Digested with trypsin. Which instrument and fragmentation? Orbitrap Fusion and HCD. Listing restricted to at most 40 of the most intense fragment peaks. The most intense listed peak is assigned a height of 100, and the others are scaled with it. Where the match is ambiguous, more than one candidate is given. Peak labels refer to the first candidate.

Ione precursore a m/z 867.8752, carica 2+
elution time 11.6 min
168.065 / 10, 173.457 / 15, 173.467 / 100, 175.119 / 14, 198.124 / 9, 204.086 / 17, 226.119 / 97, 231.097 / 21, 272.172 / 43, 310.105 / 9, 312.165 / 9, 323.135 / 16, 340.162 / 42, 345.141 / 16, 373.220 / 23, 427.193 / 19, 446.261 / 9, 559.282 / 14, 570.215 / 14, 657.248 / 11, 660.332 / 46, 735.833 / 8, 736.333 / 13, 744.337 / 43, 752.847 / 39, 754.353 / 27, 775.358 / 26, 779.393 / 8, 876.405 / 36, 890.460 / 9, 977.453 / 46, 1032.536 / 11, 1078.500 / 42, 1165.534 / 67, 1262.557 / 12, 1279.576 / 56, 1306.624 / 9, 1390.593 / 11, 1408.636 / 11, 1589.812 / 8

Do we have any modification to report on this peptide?
No, nothing to report.

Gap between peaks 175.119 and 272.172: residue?
Measured gap 97.053 versus residue mass 97.053: a match to proline (P).

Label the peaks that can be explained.
* 175.119 = y1
* 272.172 = y2
* 373.220 = y3
* 559.282 = y5
* 660.332 = y6
* 775.358 = y7
* 876.405 = y8
* 977.453 = y9
* 1078.500 = y10
* 1165.534 = y11
* 1279.576 = y12
* 752.847 = y14^2
* 570.215 = b5
* 657.248 = b6
* 1262.557 = y12-17
* 744.337 = y14-17^2
* 310.105 = b3-18
* 198.124 = int(PQ-28)
* 226.119 = int(PQ)
* 231.097 = int(ET)
* 340.162 = int(PQN)
* 427.193 = int(PQNS)

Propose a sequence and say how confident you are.
DDPQNSTTTDTGETPR (almost certain, 99%)

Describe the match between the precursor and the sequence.
The deviation from the calculated m/z of 867.8743 is +1.1 ppm.

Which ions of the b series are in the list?
b5 and b6.

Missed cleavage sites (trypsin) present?
Zero.

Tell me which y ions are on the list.
y1, y2, y3, y5, y6, y7, y8, y9, y10, y11, y12 and y14.